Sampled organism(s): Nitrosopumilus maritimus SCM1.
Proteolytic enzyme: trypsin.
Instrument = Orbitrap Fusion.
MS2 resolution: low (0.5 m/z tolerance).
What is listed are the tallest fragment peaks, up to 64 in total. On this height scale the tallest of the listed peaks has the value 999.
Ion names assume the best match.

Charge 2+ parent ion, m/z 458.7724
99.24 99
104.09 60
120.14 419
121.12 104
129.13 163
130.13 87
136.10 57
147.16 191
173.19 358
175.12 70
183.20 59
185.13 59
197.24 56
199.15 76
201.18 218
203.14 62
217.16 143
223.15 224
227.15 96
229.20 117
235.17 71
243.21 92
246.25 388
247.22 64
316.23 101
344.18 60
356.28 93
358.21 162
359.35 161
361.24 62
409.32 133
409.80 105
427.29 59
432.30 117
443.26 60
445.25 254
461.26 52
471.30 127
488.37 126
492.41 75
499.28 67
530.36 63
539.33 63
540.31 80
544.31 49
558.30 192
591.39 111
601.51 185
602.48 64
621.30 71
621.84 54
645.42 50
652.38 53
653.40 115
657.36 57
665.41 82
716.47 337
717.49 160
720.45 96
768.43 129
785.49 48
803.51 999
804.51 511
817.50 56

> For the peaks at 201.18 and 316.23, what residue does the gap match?
The separation is 115.05, consistent with aspartate (D) at residue mass 115.03.

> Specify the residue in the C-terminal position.
K, that is, lysine.

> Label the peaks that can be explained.
147.16	y1 +K
246.25	y2 +V
359.35	y3 +L
488.37	y4 +E
601.51	y5 +I
716.47	y6 +D
803.51	y7 +S
201.18	b2 +IS
316.23	b3 +D
558.30	b5 +IE
129.13	y1-H2O
229.20	y2-NH3
471.30	y4-NH3
785.49	y7-H2O
183.20	b2-H2O
540.31	b5-H2O
653.40	b6-H2O
173.19	a2
530.36	a5
602.48	y5 iso1
717.49	y6 iso1
804.51	y7 iso1

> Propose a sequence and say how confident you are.
ISDIELVK [99%]

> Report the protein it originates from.
Uncharacterized protein (Nmar_1758, A9A3V4), residues 6 to 13.

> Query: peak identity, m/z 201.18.
The m/z 201.18 peak is b2, meaning the first 2 residues (IS), charge 1+.

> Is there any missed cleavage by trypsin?
It has none.

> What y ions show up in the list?
y1, y2, y3, y4, y5, y6 and y7.